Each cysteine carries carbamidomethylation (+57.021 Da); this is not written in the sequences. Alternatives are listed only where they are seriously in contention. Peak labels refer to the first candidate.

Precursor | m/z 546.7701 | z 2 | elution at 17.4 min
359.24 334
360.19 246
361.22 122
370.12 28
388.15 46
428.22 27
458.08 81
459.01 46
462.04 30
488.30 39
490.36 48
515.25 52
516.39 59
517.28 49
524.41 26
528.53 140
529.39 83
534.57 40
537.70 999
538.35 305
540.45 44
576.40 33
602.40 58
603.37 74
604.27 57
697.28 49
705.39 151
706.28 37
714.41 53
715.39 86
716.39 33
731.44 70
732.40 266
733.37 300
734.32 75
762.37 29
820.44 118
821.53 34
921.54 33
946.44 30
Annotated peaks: y_5 at 516.39 | y_6 at 603.37 | b_4 at 359.24 | b_5 at 490.36 | b_8 at 705.39 | b_9 at 762.37 | y_10-NH3 at 946.44 | prec-H2O 2+ at 537.70 | b_8 13C at 706.28
Leading candidate: EAASMSGAGRR [strong, 90%]
PTMs: none
Error: +10.5 ppm
Backbone bonds with an ion: 5 of 10
Specificity: one end was not made by the enzyme

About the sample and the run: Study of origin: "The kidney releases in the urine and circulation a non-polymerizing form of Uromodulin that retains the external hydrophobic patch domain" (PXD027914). Sample organism: Homo sapiens. Sample conditions: method: Orbitrap Fusion Lumos, trypsin digest, CID. enzyme=trypsin. Method used for fragmentation: CID. The fragment scans are low resolution (about ±0.5 m/z).